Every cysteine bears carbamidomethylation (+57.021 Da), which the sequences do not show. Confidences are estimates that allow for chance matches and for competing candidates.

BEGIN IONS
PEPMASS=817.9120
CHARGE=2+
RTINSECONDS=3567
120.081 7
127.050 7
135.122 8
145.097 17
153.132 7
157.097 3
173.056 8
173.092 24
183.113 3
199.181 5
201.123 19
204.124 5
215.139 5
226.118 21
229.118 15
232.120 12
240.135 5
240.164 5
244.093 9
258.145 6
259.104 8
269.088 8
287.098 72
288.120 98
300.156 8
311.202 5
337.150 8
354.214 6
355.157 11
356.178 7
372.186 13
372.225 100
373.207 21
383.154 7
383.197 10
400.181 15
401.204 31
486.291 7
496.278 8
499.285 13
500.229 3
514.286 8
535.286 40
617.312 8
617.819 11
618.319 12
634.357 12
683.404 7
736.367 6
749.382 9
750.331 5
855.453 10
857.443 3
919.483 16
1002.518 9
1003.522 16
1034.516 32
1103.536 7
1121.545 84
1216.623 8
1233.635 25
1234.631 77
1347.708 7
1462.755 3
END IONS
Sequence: TADLLSN[Deamidated]GIDVYPQK
Reliability: 90%
Modifications: deamidation on N7
Molecular formula: C72H115N17O26
Monoisotopic mass: 1633.8199 Da
Matched intensity: 67%
Source protein: Septin-9 (SEPTIN9, Q9UHD8)
Location: 462-476
Protein's organism: Homo sapiens
Measured neutral mass: 1633.809 Da
Fragment annotation: 372.225 y3+, 535.286 y4+, 634.357 y5+, 749.382 y6+, 919.483 y8+, 1034.516 y9+, 1121.545 y10+, 1234.631 y11+, 617.819 y11++, 1347.708 y12+, 173.092 b2+, 288.120 b3+, 401.204 b4+, 514.286 b5+, 258.145 y2-NH3+, 354.214 y3-H2O+, 1103.536 y10-H2O+, 1216.623 y11-H2O+, 496.278 b5-H2O+, 145.097 a2+, 373.207 a4+, 486.291 a5+, 173.056 int N[Deamidated]G, 183.113 int LS-H2O, 201.123 int LS, 226.118 int PQ, 229.118 int DL, 300.156 int ADL, 618.319 y11++ isotope

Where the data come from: The sample material stems from Homo sapiens. The sample: strain: HCA2-hTert; material: primary fibroblasts; genotype: ATG7 knockout; treatment: heavy SILAC labeling (13C6 Arg, 13C6 Lys); time: 6 days of labeling; medium: SILAC MEM with 15% dialyzed FBS; setting: confluent quiescent culture. Fragmentation method: HCD.